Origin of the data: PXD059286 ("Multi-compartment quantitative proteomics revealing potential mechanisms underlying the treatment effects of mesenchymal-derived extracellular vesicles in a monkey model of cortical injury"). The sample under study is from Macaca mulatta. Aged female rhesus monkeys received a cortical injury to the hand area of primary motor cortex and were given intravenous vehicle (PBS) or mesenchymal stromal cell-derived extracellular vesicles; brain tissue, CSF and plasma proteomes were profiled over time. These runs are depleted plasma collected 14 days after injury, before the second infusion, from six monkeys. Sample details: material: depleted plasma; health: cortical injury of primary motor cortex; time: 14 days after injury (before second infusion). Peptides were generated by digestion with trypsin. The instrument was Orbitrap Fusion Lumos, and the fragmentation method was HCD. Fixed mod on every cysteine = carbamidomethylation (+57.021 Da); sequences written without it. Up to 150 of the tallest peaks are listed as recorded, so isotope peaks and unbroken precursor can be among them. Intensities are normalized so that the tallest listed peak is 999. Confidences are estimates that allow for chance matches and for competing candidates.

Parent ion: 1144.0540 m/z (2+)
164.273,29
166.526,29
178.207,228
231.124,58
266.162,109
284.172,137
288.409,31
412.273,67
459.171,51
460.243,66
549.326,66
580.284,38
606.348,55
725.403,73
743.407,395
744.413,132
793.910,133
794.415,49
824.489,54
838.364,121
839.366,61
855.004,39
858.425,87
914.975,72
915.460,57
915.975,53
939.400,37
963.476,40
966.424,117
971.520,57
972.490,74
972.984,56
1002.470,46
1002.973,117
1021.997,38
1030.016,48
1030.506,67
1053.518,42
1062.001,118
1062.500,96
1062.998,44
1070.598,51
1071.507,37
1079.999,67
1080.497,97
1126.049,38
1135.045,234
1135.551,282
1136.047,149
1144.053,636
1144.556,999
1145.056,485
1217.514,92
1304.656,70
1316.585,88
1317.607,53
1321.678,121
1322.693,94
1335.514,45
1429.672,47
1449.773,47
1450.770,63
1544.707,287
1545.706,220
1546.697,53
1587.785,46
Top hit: LDDDLEHQGGHVLDHGHKHK [99%]
Elemental formula: C97H147N33O32
Monoisotopic mass: 2286.0890 Da
Error: +1.9 ppm
Intensity explained: 82%
Bonds covered: 14 of 19
Protein match: Cystatin kininogen-type domain-containing protein (KNG1, G7MK69)
Protein positions: 479-498
Species: Macaca mulatta
Measured neutral mass: 2286.093 Da
Residues whose order the peaks leave open: L1-D2, L5-E6, G9-H11, H19-K20
Explained peaks: 284.17 is y2 +HK, 412.27 is y3 +K, 549.33 is y4 +H, 606.35 is y5 +G, 743.41 is y6 +H, 858.43 is y7 +D, 971.52 is y8 +L, 1070.60 is y9 +V, 1321.68 is y12 +GGH, 1449.77 is y13 +Q, 793.91 is y14²⁺ +H, 914.98 is y16²⁺ +LE, 972.49 is y17²⁺ +D, 1030.02 is y18²⁺ +D, 459.17 is b4, 838.36 is b7 +LEH, 966.42 is b8 +Q, 1217.51 is b11 +GGH, 1316.59 is b12 +V, 1429.67 is b13 +L, 1544.71 is b14 +D, 1002.47 is b18²⁺, 266.16 is y2-H2O, 1304.66 is y12-NH3, 963.48 is y17-H2O²⁺, 1062.00 is b19-H2O²⁺, 1135.05 is precursor-H2O²⁺, 1144.05 is precursor²⁺, 460.24 is internal-HGHK, 744.41 is y6+i, 794.42 is y14²⁺+i, 839.37 is b7+i, 972.98 is y17²⁺+i, 1062.50 is b19-H2O²⁺+i, 1063.00 is b19-H2O²⁺+2i, 1135.55 is precursor-H2O²⁺+i, 1136.05 is precursor-H2O²⁺+2i, 1144.56 is precursor²⁺+i, 1145.06 is precursor²⁺+2i, 1322.69 is y12+i, 1450.77 is y13+i, 1545.71 is b14+i, 1546.70 is b14+2i